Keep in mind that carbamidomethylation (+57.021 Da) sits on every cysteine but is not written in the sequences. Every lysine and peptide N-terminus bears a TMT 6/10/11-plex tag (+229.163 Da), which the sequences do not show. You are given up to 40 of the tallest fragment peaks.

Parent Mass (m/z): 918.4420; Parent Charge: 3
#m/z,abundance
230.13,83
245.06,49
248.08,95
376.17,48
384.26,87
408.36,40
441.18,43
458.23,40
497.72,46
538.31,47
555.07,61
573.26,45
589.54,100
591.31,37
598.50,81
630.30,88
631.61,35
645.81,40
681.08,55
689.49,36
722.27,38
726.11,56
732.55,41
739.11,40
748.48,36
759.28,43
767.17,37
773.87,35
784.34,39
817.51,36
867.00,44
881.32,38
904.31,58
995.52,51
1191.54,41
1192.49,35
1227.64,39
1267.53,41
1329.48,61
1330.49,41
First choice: LDDGHLNNSLSS[Phospho]PVQADVYFPR
Assignment confidence: 55%
Not ruled out: LDDGHLNNSLS[Phospho]SPVQADVYFPR (25%); LDDGHLNNS[Phospho]LSSPVQADVYFPR (20%)
The peaks do not settle the modification site.
Species: Homo sapiens
Measured neutral mass: 2752.304 Da
Fragment ions for the first candidate:
| m/z | ion |
|---|---|
| 384.26 | b5^2 |
| 458.23 | b2 |
| 497.72 | b7^2 |
| 573.26 | b3 |
| 598.50 | b9^2 |
| 630.30 | b4 |
| 681.08 | y5 |
| 767.17 | b5 |
| 995.52 | y8 |
| 1191.54 | y10 |
| 1192.49 | y10+i |

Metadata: Source species: Homo sapiens. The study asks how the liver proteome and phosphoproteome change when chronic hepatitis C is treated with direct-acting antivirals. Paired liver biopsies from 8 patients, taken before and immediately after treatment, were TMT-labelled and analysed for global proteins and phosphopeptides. Recorded for this sample: material: liver biopsy; clinical group: chronic hepatitis C virus infection; treatment: before and after direct-acting antiviral therapy mixed in TMT plex. Measured on Orbitrap Fusion. Fragments were measured at unit resolution, so match them within 0.5 m/z.